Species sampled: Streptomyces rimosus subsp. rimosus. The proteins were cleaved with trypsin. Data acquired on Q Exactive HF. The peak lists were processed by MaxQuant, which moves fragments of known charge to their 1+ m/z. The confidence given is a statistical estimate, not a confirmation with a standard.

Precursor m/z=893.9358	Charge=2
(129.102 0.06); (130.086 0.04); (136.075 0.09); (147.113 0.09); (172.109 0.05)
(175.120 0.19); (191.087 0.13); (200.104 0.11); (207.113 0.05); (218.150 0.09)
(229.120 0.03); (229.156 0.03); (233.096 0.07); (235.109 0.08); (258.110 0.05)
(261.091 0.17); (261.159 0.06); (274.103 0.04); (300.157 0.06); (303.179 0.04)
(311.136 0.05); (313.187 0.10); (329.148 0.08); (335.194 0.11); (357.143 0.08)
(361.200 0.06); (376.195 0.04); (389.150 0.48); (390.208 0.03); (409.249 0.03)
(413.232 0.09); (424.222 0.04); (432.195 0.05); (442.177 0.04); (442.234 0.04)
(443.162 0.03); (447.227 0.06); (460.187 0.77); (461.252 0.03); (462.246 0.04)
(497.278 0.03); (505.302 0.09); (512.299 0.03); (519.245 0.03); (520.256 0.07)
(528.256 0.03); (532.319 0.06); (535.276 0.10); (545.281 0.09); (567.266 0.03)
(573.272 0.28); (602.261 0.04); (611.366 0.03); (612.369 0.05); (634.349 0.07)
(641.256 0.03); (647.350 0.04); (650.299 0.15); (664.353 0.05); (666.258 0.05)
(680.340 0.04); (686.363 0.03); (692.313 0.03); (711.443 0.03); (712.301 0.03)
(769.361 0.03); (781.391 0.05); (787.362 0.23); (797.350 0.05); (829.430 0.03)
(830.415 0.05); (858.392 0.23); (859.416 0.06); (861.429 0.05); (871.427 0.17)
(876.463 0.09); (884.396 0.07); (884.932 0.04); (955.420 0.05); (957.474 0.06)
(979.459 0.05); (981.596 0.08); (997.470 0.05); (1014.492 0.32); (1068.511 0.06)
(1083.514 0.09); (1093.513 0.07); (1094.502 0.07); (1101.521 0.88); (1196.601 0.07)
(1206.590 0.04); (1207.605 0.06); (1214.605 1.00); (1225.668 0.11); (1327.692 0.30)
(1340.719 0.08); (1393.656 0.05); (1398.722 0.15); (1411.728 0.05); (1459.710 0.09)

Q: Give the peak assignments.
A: 147.113 is y1 +K; 218.150 is y2 +A; 535.276 is y5 +TSE; 650.299 is y6 +D; 787.362 is y7 +H; 858.392 is y8 +A; 957.474 is y9 +V; 1014.492 is y10 +G; 1101.521 is y11 +S; 1214.605 is y12 +I; 1327.692 is y13 +I; 664.353 is y13^2; 1398.722 is y14 +A; 261.091 is b2 +ME; 389.150 is b3 +Q; 460.187 is b4 +A; 573.272 is b5 +I; 686.363 is b6 +I; 830.415 is b8 +SG; 129.102 is y1-18; 130.086 is y1-17; 769.361 is y7-18; 997.470 is y10-17; 1083.514 is y11-18; 1196.601 is y12-18; 442.177 is b4-18; 443.162 is b4-17; 233.096 is a2; 432.195 is a4; 545.281 is a5; 884.932 is precursor-18^2; 172.109 is int. QA-28; 200.104 is int. QA; 258.110 is int. EQ; 311.136 is int. EQA-18; 313.187 is int. QAI; 329.148 is int. EQA; 442.234 is int. EQAI

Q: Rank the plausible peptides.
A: MEQAIISGVAHDTSEAK (99%)

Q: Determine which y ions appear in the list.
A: y1, y2, y5, y6, y7, y8, y9, y10, y11, y12, y13 and y14.

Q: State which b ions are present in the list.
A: b2, b3, b4, b5, b6 and b8.

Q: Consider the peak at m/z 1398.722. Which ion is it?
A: What appears at m/z 1398.722 is y14, namely the last 14 residues (AIISGVAHDTSEAK), charge 1+.